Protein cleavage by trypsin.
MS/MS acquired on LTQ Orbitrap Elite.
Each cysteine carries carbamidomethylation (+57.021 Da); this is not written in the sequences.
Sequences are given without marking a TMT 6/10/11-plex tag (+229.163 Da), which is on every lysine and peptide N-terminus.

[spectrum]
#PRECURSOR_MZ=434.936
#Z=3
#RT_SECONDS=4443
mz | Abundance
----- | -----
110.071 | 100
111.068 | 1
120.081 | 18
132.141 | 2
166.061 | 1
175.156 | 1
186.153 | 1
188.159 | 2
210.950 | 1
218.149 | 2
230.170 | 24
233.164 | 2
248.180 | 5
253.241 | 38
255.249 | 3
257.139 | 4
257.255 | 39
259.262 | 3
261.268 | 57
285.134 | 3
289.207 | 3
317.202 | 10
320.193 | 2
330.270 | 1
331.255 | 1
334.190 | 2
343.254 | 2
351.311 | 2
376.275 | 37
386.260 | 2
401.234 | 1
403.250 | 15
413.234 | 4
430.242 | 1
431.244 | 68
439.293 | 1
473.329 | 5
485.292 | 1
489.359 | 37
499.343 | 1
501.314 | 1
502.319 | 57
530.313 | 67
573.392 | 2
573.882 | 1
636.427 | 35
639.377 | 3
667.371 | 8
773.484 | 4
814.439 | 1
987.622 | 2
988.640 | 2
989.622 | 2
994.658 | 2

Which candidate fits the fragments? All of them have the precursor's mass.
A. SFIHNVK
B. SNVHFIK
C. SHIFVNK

SNVHFIK, option B.

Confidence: very strong, 99%
Peak identities: 376.275 is y1 | 489.359 is y2 | 636.427 is y3 | 773.484 is y4 | 317.202 is b1 | 431.244 is b2 | 530.313 is b3 | 667.371 is b4 | 334.190 is b4 2+ | 814.439 is b5 | 485.292 is y6-NH3 2+ | 413.234 is b2-H2O | 289.207 is a1 | 403.250 is a2 | 502.319 is a3 | 639.377 is a4 | 257.139 is internal-HF-CO | 285.134 is internal-HF | 110.071 is H immonium | 120.081 is F immonium | 230.170 is intact tag